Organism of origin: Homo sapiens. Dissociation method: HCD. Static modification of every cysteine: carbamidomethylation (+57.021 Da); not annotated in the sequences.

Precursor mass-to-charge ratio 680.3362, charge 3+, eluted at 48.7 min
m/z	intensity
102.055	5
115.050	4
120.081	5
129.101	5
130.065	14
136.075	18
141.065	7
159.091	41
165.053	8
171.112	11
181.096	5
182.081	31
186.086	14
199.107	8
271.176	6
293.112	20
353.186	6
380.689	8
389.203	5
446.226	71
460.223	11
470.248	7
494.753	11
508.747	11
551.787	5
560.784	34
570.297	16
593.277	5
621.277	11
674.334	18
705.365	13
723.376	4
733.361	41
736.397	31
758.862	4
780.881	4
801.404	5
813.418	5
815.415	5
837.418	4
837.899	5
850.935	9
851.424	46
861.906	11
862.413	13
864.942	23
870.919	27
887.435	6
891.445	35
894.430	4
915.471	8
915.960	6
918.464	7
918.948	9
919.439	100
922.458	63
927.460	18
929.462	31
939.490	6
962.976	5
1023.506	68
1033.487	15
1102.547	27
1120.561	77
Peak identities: 182.081 y1, 736.397 y6, 851.424 y7, 922.458 y8, 1023.506 y9, 1120.561 y10, 560.784 y10(2+), 870.919 y14(2+), 927.460 y15(2+), 962.976 y16(2+), 115.050 b2, 186.086 b3, 570.297 b6, 733.361 b7, 919.439 b8, 460.223 b8(2+), 508.747 b9(2+), 758.862 b14(2+), 815.415 b15(2+), 864.942 b16(2+), 929.462 b17(2+), 293.112 y2-H2O, 1102.547 y10-H2O, 861.906 y14-H2O(2+), 862.413 y14-NH3(2+), 918.948 y15-NH3(2+), 705.365 a7, 891.445 a8, 674.334 parent-H2O(3+), 171.112 int PT-CO, 181.096 int PT-H2O, 199.107 int PT, 621.277 int DRYW, 102.055 immonium E, 136.075 immonium Y, 159.091 immonium W
Best candidate: GGAIDRYWPTADGRLVEY
How sure: 99%
PTMs: none
Molecular formula: C92H135N25O28
Monoisotopic mass: 2037.9908 Da
Precursor error: -2.0 ppm
Share of listed intensity explained: 78%
Protein's organism: Homo sapiens